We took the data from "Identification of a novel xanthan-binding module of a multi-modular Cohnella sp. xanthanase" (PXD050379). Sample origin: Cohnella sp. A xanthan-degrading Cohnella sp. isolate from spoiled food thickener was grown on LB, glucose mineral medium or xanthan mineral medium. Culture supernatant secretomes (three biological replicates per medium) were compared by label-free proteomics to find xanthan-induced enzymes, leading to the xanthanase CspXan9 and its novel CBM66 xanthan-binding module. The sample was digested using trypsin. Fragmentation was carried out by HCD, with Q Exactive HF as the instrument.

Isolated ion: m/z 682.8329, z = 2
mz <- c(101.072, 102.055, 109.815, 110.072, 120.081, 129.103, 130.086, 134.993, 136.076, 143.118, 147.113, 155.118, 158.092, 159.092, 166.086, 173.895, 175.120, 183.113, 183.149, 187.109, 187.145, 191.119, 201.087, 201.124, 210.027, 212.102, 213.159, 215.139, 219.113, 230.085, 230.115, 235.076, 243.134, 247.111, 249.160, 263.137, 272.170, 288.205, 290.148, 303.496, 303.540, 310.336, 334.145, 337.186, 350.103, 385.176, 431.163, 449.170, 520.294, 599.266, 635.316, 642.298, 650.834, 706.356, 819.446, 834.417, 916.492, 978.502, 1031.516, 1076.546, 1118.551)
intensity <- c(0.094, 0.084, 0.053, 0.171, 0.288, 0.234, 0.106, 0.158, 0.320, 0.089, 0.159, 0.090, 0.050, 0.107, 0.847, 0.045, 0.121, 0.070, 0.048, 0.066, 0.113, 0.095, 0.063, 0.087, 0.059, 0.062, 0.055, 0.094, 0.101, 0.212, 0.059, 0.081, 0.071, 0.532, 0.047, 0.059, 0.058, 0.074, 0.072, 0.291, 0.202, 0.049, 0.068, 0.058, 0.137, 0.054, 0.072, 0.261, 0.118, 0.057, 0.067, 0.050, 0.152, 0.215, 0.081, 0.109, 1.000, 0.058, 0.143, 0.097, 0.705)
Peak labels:
y1 +R: 175.120
y4 +MLT: 520.294
y5 +D: 635.316
y6 +A: 706.356
y7 +I: 819.446
y8 +P: 916.492
y9 +D: 1031.516
y10 +S: 1118.551
b2 +VM(+15.99): 247.111
b3 +S: 334.145
b4 +D: 449.170
y1-17: 158.092
b2-64: 183.113
b4-18: 431.163
a2: 219.113
p-64^2: 650.834
M(+15.99)SD internal: 350.103
Potential peptides:
- VM(+15.99)SDPIADMLTR (99%)
PTMs: oxidation on M2
Calculated mass: 1363.6476 Da
Cleavages seen: 8 of 11
Residues the ladder does not order: V1-M2, M9-T11